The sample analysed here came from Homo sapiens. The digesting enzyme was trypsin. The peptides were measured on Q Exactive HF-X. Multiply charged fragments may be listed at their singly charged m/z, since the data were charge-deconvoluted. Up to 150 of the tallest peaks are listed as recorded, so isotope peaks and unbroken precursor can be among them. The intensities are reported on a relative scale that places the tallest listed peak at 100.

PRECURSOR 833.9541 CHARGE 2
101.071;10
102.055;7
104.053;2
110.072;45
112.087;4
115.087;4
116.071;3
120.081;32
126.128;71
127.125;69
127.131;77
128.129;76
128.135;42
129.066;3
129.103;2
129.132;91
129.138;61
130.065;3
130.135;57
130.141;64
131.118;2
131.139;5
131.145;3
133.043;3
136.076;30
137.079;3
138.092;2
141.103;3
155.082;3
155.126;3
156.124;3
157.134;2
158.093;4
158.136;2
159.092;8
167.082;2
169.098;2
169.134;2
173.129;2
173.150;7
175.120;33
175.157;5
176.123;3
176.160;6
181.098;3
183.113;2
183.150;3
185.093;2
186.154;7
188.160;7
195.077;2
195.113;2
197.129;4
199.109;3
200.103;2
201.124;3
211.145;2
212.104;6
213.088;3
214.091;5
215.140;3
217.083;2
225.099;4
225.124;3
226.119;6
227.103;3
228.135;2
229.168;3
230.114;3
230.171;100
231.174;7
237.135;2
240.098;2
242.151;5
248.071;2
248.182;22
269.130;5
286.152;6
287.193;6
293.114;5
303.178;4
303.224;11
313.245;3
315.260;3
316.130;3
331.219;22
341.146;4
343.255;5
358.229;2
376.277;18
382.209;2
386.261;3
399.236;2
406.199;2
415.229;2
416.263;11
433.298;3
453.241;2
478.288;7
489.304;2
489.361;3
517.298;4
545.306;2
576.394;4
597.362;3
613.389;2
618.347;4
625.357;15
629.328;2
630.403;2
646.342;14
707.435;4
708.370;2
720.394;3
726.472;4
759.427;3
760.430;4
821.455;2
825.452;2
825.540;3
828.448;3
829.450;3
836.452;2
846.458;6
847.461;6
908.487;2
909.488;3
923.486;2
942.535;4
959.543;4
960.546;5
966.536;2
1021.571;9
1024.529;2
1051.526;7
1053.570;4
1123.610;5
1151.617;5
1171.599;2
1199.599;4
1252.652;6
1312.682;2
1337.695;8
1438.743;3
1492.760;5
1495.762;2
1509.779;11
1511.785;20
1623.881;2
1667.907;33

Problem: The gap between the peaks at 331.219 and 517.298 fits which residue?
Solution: The gap comes to 186.079. The residue that fits is tryptophan (W), residue mass 186.079.

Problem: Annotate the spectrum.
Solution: y1 +R at 175.12; y2 +Q at 303.18; y3 +L at 416.26; y4 +E at 545.31; y5 +Y at 708.37; y6 +L at 821.46; y7 +S at 908.49; y8 +L at 1021.57; b1 +(+229.16)-T at 331.22; b2 +W at 517.30; b3 +E at 646.34; b4 +L at 759.43; b5 +S at 846.46; b6 +L at 959.54; y1-NH3 at 158.09; y2-NH3 at 286.15; y3-NH3 at 399.24; b5-H2O at 828.45; a1 at 303.22; a2 at 489.30; a3 at 618.35; internal LYE at 406.20; imm. Q at 101.07; imm. E at 102.06; imm. R-NH3 at 112.09; imm. Y at 136.08; imm. W at 159.09; tag ion at 230.17; tag reporter at 126.13; tag reporter at 127.13; tag reporter at 127.13; tag reporter at 128.13; tag reporter at 128.14; tag reporter at 129.13; tag reporter at 129.14; tag reporter at 130.14; tag reporter at 130.14; tag reporter at 131.14; tag reporter at 131.15; imm. Y M+1 at 137.08; y1 M+1 at 176.12; tag ion M+1 at 231.17; b5-H2O M+1 at 829.45; b5 M+1 at 847.46

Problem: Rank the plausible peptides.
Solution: (+229.16)-TWELSLYELQR 0.99

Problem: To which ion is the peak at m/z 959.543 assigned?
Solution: The signal at m/z 959.543 is annotated b6: the first 6 residues (TWELSL), charge 1+.

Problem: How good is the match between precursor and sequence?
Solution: Error +0.4 ppm vs. calculated m/z 833.9537.